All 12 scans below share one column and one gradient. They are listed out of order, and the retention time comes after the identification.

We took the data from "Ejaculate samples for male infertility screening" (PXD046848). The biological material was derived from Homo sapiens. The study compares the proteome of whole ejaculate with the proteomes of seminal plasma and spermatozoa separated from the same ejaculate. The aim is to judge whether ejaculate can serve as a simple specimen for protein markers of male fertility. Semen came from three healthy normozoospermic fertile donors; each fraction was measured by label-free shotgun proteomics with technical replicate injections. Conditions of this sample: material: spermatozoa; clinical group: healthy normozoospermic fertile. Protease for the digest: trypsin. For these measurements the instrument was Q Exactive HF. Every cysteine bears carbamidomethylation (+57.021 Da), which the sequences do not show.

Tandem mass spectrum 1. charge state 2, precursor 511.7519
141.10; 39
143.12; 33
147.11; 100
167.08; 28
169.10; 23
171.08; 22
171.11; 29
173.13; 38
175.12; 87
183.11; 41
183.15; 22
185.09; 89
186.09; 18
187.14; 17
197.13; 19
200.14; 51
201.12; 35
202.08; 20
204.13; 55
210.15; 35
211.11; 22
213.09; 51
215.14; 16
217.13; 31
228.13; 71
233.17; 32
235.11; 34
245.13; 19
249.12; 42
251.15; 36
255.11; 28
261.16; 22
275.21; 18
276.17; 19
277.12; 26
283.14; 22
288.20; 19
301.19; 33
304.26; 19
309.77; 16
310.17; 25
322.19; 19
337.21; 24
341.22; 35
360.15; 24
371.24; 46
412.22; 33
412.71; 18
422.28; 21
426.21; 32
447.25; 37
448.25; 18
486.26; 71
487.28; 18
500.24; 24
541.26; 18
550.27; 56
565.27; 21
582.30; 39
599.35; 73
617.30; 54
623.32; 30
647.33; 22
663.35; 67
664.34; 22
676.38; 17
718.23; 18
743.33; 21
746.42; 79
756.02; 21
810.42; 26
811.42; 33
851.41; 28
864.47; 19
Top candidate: DPFLDM(ox)IR
Est. probability: 0.99
Peak labels: a2 = 185.09; y1 = 175.12; y6-64 = 746.42; y5-64 = 599.35; y4-64 = 486.26; y5 = 663.35; y4 = 550.27; b2 = 213.09; y3-64 = 371.24; y6 = 810.42; b3 = 360.15; y2 = 288.20
Elution time: 38.5 minutes

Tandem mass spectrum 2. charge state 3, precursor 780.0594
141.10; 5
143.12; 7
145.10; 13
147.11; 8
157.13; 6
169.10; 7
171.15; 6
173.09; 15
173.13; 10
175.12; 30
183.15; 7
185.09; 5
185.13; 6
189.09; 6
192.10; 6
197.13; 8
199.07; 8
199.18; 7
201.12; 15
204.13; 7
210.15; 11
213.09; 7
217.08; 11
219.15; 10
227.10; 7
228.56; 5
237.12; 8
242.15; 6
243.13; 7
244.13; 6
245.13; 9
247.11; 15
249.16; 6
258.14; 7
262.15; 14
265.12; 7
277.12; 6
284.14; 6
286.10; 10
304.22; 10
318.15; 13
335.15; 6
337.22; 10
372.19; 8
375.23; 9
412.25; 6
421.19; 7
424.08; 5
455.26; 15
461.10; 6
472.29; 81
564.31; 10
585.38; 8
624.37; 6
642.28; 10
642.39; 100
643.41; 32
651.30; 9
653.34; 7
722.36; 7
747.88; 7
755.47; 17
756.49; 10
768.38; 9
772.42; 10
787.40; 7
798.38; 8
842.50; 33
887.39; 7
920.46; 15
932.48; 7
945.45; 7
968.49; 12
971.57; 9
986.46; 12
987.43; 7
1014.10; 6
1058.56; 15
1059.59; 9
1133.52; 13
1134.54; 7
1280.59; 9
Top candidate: YTAPWHMVFFSESLGIPSLR
Est. probability: 0.99
Peak labels: y6 = 642.39; y4 = 472.29; y8 = 842.50; y1 = 175.12; y7 = 755.47; b2-18 = 247.11; int(SL) = 201.12; y4-17 = 455.26; b3-18 = 318.15; b9 = 1133.52; b8 = 986.46; int(SE) = 217.08; b10 = 1280.59; int(PWHMV) = 651.30; y9 = 971.57; y3 = 375.23; a2 = 237.12; y5 = 585.38; int(PWHMVF) = 798.38; int(SE-18) = 199.07; int(AP) = 169.10; b2 = 265.12; int(SLG) = 258.14; b7 = 887.39; int(PW) = 284.14; y6-18 = 624.37; int(SE-28) = 189.09; int(AP-28) = 141.10
Elution time: 77.3 minutes

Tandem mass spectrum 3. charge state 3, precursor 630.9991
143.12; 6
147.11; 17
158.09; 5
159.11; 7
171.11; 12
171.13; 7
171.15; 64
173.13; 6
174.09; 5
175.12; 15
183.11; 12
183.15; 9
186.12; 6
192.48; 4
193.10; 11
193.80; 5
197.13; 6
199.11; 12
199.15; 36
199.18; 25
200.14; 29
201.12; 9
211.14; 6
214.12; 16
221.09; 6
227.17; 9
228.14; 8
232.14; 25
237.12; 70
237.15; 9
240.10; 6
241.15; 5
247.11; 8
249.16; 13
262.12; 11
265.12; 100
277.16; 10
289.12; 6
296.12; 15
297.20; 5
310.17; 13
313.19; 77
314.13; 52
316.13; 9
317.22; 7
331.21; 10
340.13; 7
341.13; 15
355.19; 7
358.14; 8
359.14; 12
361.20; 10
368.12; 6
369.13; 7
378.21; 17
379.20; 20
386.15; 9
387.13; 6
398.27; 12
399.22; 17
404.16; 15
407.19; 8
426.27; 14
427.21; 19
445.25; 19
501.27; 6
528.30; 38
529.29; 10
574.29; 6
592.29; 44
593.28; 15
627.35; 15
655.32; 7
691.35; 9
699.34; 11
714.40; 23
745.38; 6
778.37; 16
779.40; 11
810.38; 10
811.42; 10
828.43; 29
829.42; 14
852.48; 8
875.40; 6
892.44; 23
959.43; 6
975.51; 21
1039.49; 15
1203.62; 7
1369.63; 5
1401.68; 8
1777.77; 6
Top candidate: VVNLPTDLFNSVM(ox)NVGR
Est. probability: 0.99
Peak labels: b3 = 313.19; a2 = 171.15; int(PTD) = 314.13; y5 = 592.29; b2 = 199.15; y8-64 = 828.43; y2 = 232.14; y8 = 892.44; y4 = 445.25; y7 = 778.37; y9 = 1039.49; y1 = 175.12; int(PTD-18) = 296.12; b4 = 426.27; y3 = 331.21; y6 = 691.35; b8 = 852.48; int(PTDLF) = 574.29; y8-17 = 875.40; y1-17 = 158.09
Elution time: 63.7 minutes

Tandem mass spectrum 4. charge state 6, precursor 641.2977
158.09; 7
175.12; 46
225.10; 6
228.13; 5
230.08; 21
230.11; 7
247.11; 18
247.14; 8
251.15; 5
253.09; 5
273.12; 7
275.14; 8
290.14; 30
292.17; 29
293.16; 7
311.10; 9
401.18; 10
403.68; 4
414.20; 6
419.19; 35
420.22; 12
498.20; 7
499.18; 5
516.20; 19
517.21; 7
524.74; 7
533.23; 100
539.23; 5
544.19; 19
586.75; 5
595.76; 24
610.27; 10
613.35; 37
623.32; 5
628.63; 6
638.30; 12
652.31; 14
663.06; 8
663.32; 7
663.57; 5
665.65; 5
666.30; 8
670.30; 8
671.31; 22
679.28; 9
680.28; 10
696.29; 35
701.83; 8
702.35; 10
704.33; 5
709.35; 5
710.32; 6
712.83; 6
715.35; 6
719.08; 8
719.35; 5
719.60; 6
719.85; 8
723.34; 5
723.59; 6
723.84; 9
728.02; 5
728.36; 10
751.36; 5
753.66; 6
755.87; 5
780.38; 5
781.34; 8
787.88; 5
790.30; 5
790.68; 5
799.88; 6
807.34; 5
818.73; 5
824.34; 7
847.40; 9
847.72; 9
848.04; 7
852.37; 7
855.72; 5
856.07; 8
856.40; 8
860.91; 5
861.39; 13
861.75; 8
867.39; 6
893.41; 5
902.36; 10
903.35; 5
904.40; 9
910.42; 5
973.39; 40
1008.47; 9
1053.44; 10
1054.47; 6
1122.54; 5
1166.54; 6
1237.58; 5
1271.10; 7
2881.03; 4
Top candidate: YKQESSESHNIVITEHEVAQDDHLTQQYNEDR
Est. probability: 0.99
Peak labels: y4 = 533.23; y1 = 175.12; y3 = 419.19; y5 = 696.29; y2 = 290.14; b2 = 292.17; b10^2+ = 595.76; b17^3+ = 671.31; y4-17 = 516.20; b11^2+ = 652.31; prec-18^6+ = 638.30; b3 = 420.22; y3-18 = 401.18; y8 = 1053.44; b19^3+ iso1 = 728.36; b22^3+ = 847.40; y5-17 = 679.28; b4^2+ = 275.14; b12^2+ = 701.83; y1-17 = 158.09; y6 = 824.34; int(TQ) = 230.11; b7 = 852.37; y2-17 = 273.12; int(SH) = 225.10; y9 = 1166.54; b14-18^2+ = 799.88; y6-17 = 807.34; int(DH) = 253.09; int(HL) = 251.15; b18^3+ = 704.33; b19^3+ = 728.02; int(NI) = 228.13; b10-18^2+ = 586.75; b6 = 723.34; y6-18^2+ = 403.68
Elution time: 24.6 minutes

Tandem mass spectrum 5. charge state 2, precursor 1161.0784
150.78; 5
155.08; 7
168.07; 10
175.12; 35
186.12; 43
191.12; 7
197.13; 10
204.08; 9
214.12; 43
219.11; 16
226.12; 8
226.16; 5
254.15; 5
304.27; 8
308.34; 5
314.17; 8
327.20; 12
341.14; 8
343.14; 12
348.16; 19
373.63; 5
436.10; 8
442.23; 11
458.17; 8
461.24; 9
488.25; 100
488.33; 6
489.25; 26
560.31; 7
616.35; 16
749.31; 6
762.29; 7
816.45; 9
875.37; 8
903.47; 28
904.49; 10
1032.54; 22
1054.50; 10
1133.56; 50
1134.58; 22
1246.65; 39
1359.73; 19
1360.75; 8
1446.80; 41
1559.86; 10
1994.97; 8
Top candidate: NVLDCCISLLTESSLKPTDR
Est. probability: 0.99
Peak labels: y4 = 488.25; y10 = 1133.56; a2 = 186.12; b2 = 214.12; y13 = 1446.80; y11 = 1246.65; y1 = 175.12; y8 = 903.47; y9 = 1032.54; y12 = 1359.73; y5 = 616.35; b3 = 327.20; b4 = 442.23; y14 = 1559.86; y18^2+ = 1054.50; y7 = 816.45; int(DCC) = 436.10; b7 = 875.37; y17 = 1994.97; b6 = 762.29; int(KP) = 226.16
Elution time: 56.1 minutes

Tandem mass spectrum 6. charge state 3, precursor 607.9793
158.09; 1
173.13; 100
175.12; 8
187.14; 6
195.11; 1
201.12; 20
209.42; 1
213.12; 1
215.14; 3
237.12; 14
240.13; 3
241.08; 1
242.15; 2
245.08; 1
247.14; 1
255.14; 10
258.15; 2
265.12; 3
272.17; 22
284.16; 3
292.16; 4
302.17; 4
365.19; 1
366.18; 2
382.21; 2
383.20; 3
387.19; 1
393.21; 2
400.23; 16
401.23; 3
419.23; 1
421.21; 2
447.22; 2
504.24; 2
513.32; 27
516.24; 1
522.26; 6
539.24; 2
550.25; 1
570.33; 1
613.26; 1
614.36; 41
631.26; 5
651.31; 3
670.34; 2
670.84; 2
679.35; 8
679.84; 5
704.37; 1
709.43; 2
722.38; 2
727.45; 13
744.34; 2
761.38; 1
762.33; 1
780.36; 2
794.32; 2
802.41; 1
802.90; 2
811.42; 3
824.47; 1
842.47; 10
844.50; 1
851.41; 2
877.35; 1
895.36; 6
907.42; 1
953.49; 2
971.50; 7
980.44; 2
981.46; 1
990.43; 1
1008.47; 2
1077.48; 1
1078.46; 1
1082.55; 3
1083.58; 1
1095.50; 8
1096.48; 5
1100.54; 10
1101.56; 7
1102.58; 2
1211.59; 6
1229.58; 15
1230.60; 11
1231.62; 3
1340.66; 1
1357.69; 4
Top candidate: SITYKEEEDLTLQPR
Est. probability: 0.99
Peak labels: a2 = 173.13; y5 = 614.36; y4 = 513.32; y2 = 272.17; b2 = 201.12; y3 = 400.23; y10 = 1229.58; int(TY-28) = 237.12; y6 = 727.45; y2-17 = 255.14; y9 = 1100.54; y7 = 842.47; y11^2+ = 679.35; y1 = 175.12; b9 = 1095.50; y8 = 971.50; int(IT-28) = 187.14; y10-18 = 1211.59; int(TYKE) = 522.26; int(YK) = 292.16; b3 = 302.17; y11 = 1357.69; int(IT) = 215.14; y9-18 = 1082.55; y3-17 = 383.20; y13^2+ = 811.42; b3-18 = 284.16; int(TY) = 265.12; b6 = 722.38; int(KE) = 258.15; y11-17^2+ = 670.84; int(TYK) = 393.21; y8-18 = 953.49; b4-18 = 447.22; int(YKE) = 421.21; y6-18 = 709.43; b7 = 851.41; int(LQ) = 242.15; b9-18^2+ = 539.24; y13-17^2+ = 802.90; y11-18^2+ = 670.34; b6-18 = 704.37; y7-18 = 824.47; y1-17 = 158.09; b9-18 = 1077.48; y11-17 = 1340.66; b9-17 = 1078.46; int(YKEE) = 550.25; int(ED) = 245.08; int(KEE) = 387.19; y13-18^2+ = 802.41
Elution time: 28.4 minutes

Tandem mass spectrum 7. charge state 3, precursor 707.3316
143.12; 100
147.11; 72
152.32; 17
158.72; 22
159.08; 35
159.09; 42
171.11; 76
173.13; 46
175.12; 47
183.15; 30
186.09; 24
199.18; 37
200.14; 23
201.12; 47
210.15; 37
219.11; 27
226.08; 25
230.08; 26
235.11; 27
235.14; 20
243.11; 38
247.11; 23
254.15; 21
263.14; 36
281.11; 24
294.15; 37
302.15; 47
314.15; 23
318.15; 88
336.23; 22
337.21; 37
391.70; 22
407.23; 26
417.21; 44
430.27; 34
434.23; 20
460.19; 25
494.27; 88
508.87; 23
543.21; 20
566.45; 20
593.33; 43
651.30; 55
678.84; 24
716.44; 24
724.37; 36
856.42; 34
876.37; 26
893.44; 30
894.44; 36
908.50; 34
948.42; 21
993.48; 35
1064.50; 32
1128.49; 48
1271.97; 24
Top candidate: GLM(ox)VYANQVASDMMVSLM(ox)K
Est. probability: 0.99
Peak labels: a2 = 143.12; b3 = 318.15; y4 = 494.27; b2 = 171.11; y1 = 147.11; b6 = 651.30; y10 = 1128.49; b4 = 417.21; y5 = 593.33; y2 = 294.15; y6 = 724.37; b8-17 = 876.37; y3 = 407.23; int(ANQ) = 314.15
Elution time: 64.7 minutes

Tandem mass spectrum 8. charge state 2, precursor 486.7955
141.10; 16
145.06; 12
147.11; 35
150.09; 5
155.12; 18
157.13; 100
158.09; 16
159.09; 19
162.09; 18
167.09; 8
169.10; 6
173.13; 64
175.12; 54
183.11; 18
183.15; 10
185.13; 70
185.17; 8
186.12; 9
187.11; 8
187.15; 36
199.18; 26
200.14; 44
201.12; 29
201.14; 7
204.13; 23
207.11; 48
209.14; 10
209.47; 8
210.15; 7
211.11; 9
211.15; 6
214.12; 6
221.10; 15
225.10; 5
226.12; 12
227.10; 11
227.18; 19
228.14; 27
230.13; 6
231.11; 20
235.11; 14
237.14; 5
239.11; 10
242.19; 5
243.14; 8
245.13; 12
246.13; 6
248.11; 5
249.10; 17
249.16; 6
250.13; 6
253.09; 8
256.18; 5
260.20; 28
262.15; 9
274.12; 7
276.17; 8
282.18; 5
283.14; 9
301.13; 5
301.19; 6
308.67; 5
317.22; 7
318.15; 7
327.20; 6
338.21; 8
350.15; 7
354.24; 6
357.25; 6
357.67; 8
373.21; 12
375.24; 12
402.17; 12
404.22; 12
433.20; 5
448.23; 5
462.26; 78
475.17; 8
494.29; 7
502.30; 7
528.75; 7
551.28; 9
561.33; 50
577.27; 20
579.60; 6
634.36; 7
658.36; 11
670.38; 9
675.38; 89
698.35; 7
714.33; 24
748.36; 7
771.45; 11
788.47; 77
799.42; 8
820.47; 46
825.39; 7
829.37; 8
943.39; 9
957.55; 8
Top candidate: ALLNVSISR
Est. probability: 0.99
Peak labels: a2 = 157.13; y6 = 675.38; y4 = 462.26; y7 = 788.47; b2 = 185.13; y1 = 175.12; y5 = 561.33; y1-17 = 158.09; y3 = 375.24; y2-17 = 245.13; y6-17 = 658.36; y7-17 = 771.45; y2 = 262.15; b5-17 = 494.29; int(LNV) = 327.20
Elution time: 35.2 minutes

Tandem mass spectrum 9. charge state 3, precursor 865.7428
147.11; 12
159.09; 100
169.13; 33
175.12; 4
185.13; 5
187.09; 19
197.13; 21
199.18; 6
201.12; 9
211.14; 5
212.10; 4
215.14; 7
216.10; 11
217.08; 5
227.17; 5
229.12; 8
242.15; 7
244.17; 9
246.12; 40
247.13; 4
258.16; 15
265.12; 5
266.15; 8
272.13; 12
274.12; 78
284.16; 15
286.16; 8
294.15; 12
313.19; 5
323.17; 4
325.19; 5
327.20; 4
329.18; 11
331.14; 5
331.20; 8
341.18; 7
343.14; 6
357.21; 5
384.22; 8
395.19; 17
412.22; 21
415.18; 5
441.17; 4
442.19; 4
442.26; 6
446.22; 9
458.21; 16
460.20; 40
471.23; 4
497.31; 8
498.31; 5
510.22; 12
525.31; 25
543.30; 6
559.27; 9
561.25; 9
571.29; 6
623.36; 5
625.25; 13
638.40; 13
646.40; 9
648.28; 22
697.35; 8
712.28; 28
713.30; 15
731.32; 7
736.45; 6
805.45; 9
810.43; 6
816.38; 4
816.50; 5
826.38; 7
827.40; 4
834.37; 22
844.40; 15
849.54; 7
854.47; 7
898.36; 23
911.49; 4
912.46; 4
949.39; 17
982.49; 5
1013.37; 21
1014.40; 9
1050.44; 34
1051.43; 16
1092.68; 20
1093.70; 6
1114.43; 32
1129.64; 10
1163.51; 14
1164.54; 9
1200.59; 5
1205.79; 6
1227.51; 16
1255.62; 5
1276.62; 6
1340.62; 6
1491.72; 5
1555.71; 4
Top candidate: SWWVGDIPVSGALLTDWSDDTM(ox)K
Est. probability: 0.99
Peak labels: imm. W = 159.09; b2 = 274.12; b3 = 460.20; a2 = 246.12; y9-64 = 1050.44; int(PV-28) = 169.13; y9 = 1114.43; y6 = 712.28; y7 = 898.36; y6-64 = 648.28; y7-64 = 834.37; int(PV) = 197.13; int(PVSGA) = 412.22; y8 = 1013.37; y8-64 = 949.39; y3 = 395.19; int(WVGD) = 458.21; y10 = 1227.51; int(PVS) = 284.16; b6-18 = 713.30; b7 = 844.40; y5 = 625.25; int(VGD) = 272.13; y1 = 147.11; y2 = 294.15; y4 = 510.22; int(SGA) = 216.10; int(SGAL) = 329.18; b4 = 559.27; int(DI-28) = 201.12; y5-64 = 561.25; y4-64 = 446.22; y3-64 = 331.20; int(DI) = 229.12; int(PVS-18) = 266.15; int(LT) = 215.14; b6 = 731.32; b7-18 = 826.38; int(PVSG) = 341.18; int(LL-28) = 199.18; y11 = 1340.62; y11-64 = 1276.62; int(IP) = 211.14; int(LL) = 227.17; int(TD) = 217.08; int(AL) = 185.13; b12 = 1255.62; b3-18 = 442.19; y7-17^2+ = 441.17; y14 = 1555.71
Elution time: 79.9 minutes

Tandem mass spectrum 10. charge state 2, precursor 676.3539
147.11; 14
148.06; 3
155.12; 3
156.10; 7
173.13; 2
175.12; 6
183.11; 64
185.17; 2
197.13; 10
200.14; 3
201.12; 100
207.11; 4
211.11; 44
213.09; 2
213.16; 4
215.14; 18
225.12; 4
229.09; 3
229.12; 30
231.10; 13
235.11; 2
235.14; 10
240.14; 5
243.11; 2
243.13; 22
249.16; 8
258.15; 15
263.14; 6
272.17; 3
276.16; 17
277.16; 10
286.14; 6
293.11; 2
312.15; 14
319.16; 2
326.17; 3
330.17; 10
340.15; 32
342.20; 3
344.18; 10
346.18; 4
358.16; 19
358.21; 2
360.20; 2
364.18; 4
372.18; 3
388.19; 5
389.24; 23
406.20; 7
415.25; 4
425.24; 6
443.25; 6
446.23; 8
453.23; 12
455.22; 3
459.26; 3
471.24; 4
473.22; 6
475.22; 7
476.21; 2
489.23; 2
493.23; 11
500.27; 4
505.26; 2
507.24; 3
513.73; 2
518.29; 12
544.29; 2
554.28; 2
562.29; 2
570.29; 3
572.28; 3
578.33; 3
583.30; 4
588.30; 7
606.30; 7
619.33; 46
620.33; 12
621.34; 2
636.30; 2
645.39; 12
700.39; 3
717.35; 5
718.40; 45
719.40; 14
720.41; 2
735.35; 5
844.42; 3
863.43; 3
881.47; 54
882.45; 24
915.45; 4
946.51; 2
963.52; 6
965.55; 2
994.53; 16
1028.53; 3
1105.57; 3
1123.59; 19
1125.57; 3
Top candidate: EVELYVTEIEK
Est. probability: 0.99
Peak labels: a2 = 201.12; y7 = 881.47; y5 = 619.33; y6 = 718.40; b2-18 = 211.11; b3-18 = 340.15; b2 = 229.12; y3 = 389.24; b3 = 358.16; y9 = 1123.59; y2 = 276.16; y2-18 = 258.15; y1 = 147.11; int(TE) = 231.10; y4 = 518.29; b4-18 = 453.23; int(YVTE) = 493.23; int(LY) = 277.16; int(YV-28) = 235.14; a3 = 330.17; int(TEI) = 344.18; int(LY-28) = 249.16; int(YV) = 263.14; int(TEIE) = 473.22; a4 = 443.25; b4 = 471.24; y9-18 = 1105.57; int(VEL) = 342.20; int(EIE) = 372.18; int(TEI-18) = 326.17; y6-18 = 700.39; int(TE-18) = 213.09
Elution time: 40.5 minutes

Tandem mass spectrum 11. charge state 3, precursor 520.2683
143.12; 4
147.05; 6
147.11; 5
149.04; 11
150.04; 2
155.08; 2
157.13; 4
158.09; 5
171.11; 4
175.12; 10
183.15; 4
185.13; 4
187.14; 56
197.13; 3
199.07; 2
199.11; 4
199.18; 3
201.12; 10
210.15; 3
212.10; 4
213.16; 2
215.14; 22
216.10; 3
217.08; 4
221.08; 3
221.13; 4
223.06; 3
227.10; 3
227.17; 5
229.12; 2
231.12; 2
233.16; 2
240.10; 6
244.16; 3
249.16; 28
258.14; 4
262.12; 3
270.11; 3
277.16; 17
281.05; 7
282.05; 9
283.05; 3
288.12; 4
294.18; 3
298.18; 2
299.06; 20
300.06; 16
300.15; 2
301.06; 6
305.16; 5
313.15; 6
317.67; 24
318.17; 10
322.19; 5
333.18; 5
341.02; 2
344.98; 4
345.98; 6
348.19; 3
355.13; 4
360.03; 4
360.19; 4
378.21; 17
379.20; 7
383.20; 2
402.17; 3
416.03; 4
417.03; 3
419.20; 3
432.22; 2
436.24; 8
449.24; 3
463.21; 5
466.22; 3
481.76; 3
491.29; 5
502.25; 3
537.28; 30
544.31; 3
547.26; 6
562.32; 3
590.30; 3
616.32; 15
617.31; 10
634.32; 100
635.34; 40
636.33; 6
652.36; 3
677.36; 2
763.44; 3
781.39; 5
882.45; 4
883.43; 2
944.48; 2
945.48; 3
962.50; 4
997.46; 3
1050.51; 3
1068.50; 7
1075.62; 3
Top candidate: TLYLADTFPTNFR
Est. probability: 0.99
Peak labels: y5 = 634.32; a2 = 187.14; y4 = 537.28; int(LY-28) = 249.16; y5^2+ = 317.67; b2 = 215.14; b3 = 378.21; int(LY) = 277.16; y5-18 = 616.32; y5-17 = 617.31; y1 = 175.12; y3 = 436.24; y9 = 1068.50; int(PTN) = 313.15; y1-17 = 158.09; y6 = 781.39; y2 = 322.19; b4 = 491.29; y2-17 = 305.16; int(LA) = 185.13; int(PT-28) = 171.11; int(PT) = 199.11; int(DT) = 217.08; y7 = 882.45; b3-18 = 360.19; int(LA-28) = 157.13; int(ADT) = 288.12; int(TN) = 216.10; b5 = 562.32; int(YLA) = 348.19; b5-18 = 544.31; int(ADT-18) = 270.11; y3-17 = 419.20; y9-18 = 1050.51; y8 = 997.46; b2-18 = 197.13; int(NF) = 262.12; int(DT-18) = 199.07; b6 = 677.36
Elution time: 56.8 minutes

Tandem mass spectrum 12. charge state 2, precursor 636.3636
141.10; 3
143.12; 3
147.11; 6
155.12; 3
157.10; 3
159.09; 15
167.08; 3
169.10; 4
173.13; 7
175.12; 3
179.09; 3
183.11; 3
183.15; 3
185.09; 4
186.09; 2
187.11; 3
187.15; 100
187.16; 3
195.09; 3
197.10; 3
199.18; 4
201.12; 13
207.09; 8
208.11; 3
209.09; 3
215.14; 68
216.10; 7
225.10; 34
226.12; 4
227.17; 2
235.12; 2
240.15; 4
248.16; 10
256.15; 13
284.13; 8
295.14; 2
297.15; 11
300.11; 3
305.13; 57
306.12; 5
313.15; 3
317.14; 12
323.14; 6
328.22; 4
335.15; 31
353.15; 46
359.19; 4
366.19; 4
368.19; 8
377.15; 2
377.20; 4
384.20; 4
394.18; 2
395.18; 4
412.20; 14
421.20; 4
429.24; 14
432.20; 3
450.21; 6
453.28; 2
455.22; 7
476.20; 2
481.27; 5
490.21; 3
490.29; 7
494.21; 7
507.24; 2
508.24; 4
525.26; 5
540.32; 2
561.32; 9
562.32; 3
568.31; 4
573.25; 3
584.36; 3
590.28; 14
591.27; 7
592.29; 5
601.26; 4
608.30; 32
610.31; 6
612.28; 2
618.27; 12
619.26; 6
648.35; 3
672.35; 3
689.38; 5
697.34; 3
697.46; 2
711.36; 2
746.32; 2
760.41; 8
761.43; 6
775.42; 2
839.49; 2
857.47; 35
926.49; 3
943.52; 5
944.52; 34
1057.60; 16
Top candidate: TLISPAQALETK
Est. probability: 0.99
Peak labels: a2 = 187.15; b2 = 215.14; y8 = 857.47; y9 = 944.52; y10 = 1057.60; y8^2+ = 429.24; int(PAQ) = 297.15; y2 = 248.16; y5 = 561.32; int(PAQA) = 368.19; y7 = 760.41; y4 = 490.29; int(PAQALE) = 610.31; y1 = 147.11; y6 = 689.38; int(PAQAL) = 481.27; y3 = 377.20; b3 = 328.22; y3-18 = 359.19; y9-18 = 926.49; y6-17 = 672.35
Elution time: 37.4 minutes